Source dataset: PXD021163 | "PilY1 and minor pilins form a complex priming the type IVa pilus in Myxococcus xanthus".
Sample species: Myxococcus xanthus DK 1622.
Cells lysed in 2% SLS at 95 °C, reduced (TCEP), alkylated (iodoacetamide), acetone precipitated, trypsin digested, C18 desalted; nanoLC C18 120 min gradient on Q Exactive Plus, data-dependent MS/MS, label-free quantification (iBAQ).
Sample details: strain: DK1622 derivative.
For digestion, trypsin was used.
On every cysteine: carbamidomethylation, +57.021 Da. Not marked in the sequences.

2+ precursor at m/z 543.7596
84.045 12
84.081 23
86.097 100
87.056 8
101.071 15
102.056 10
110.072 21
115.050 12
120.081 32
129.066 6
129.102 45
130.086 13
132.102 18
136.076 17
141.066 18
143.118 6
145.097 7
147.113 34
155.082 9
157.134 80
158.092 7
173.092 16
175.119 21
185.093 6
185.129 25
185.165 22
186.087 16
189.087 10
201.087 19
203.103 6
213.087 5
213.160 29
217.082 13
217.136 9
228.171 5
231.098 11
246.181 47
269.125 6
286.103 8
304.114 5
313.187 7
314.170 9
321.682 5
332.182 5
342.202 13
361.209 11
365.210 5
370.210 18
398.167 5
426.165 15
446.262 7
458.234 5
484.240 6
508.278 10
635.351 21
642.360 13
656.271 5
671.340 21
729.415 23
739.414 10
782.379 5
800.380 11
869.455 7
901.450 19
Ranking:
1. GGATEYFDVK, probability 0.99
Formula: C49H71N11O17
Monoisotopic mass: 1085.5029 Da
Intensity explained: 36%
Source protein: Thioesterase-like protein (MXAN_0761, Q1DE96)
Residues: 115-124
Interpreted peaks:
84.045 12 Imm-E-H2O
84.081 23 Imm-K-NH3
86.097 100 ?
87.056 8 a2
101.071 15 ?
102.056 10 Imm-E
110.072 21 ?
115.050 12 b2
120.081 32 Imm-F
129.066 6 ?
129.102 45 y1-H2O
130.086 13 y1-NH3
132.102 18 ?
136.076 17 Imm-Y
141.066 18 ?
143.118 6 ?
145.097 7 ?
147.113 34 y1
155.082 9 ?
157.134 80 ?
158.092 7 a3
173.092 16 ?
175.119 21 ?
185.093 6 ?
185.129 25 ?
185.165 22 ?
186.087 16 b3
189.087 10 ?
201.087 19 ?
203.103 6 ?
213.087 5 ?
213.160 29 ?
217.082 13 ?
217.136 9 ?
228.171 5 y2-H2O
231.098 11 ?
246.181 47 y2
269.125 6 b4-H2O
286.103 8 ?
304.114 5 ?
313.187 7 ?
314.170 9 ?
321.682 5 ?
332.182 5 ?
342.202 13 ?
361.209 11 y3
365.210 5 ?
370.210 18 ?
398.167 5 b5-H2O
426.165 15 internal YFD
446.262 7 ?
458.234 5 ?
484.240 6 ?
508.278 10 y4
635.351 21 ?
642.360 13 ?
656.271 5 ?
671.340 21 y5
729.415 23 ?
739.414 10 ?
782.379 5 y6-H2O
800.380 11 y6
869.455 7 ?
901.450 19 ?